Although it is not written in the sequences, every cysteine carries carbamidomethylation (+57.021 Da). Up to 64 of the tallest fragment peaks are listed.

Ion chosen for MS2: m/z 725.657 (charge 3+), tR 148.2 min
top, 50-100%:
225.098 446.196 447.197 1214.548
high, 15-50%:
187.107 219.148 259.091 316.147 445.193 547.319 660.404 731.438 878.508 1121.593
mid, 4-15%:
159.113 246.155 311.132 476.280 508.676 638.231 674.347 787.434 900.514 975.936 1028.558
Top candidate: SHCSYDEHMQLIDAIEAR - fair, 65% or SHCSYDEHMQLIDALEAR - speculative, 20%
The sequence fits with Ile and with Leu.
Precursor neutral mass: 2173.949 Da
Matched peaks, taking the likeliest candidate:
225.098  b2
246.155  y2
508.676  b8 2+
638.231  b10 2+
674.347  y6
787.434  y7
900.514  y8
975.936  y16 2+
1028.558  y9

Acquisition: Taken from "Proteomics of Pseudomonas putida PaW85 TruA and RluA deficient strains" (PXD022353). The biological source of the sample is Pseudomonas putida KT2440. Recorded for this sample: strain: PaW85 (KT2440 isogenic); material: whole cells; genotype: wild type; medium: M9 glucose + casamino acids; time: mid-log phase. The protease here was trypsin. Run on LTQ Orbitrap XL.